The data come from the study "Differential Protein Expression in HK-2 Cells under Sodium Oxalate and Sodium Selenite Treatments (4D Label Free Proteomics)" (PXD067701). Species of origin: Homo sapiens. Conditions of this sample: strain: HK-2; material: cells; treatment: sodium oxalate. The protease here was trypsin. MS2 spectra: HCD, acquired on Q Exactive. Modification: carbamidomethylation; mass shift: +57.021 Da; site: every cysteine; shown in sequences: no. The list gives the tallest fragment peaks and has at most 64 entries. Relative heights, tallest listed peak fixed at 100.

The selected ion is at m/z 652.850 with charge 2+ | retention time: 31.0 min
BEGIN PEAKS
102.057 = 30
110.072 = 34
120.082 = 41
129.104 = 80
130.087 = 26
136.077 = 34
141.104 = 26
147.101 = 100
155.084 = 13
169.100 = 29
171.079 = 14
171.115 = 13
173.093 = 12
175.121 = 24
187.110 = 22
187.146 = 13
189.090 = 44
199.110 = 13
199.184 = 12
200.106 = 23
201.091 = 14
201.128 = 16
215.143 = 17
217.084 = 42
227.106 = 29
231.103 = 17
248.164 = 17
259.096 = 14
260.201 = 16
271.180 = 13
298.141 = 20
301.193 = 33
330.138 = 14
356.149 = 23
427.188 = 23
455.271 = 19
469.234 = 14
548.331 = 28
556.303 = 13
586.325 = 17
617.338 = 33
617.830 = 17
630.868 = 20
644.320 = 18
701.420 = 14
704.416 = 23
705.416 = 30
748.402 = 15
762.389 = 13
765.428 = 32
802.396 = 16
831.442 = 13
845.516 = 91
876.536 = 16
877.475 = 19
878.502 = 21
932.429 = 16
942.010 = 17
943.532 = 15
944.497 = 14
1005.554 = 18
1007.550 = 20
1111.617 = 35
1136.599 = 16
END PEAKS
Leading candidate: APEEISAM[+15.9949]VLTK
Confidence: 70%
Peak labels: 102.057 (immonium E), 129.104 (y1-H2O), 130.087 (y1-NH3), 141.104 (a2), 169.100 (b2), 248.164 (y2), 298.141 (b3), 427.188 (b4), 617.338 (y11 2+), 644.320 (p-NH3 2+), 748.402 (y7-NH3), 765.428 (y7), 878.502 (y8), 1007.550 (y9), 1136.599 (y10)